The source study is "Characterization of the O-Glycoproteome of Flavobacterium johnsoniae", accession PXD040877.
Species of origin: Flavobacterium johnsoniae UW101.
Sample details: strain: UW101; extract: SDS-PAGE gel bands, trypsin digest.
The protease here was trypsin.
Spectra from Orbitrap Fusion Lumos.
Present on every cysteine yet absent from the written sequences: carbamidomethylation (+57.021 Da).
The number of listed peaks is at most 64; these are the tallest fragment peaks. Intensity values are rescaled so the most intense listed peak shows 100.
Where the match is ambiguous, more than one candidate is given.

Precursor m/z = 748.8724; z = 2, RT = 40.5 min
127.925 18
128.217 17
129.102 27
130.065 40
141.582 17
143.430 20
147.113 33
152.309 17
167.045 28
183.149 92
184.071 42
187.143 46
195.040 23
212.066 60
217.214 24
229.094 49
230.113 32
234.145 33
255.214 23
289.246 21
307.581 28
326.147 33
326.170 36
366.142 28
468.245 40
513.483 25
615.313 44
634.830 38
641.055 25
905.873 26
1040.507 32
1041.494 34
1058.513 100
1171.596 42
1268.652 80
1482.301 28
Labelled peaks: {"y1 +K": 147.113, "y2 +S": 234.145, "y4 +SF": 468.245, "y5 +F": 615.313, "y9": 1058.513, "y10 +I": 1171.596, "y11 +P": 1268.652, "y11^2+": 634.830, "b2 +NN": 229.094, "b3 +P": 326.147, "y1-18": 129.102, "y9-18": 1040.507, "y9-17": 1041.494, "b2-17": 212.066, "internal PID": 326.170}
Putative peptide: NNPIDNTIFSFSK
Estimated probability: 99%
Next best: nothing close
Modified residues: none; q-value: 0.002; Protein match: YD repeat protein (Fjoh_0606, A5FMC0); Position in protein: 2546-2558; Taxon: Flavobacterium johnsoniae; Specificity: one end was not made by the enzyme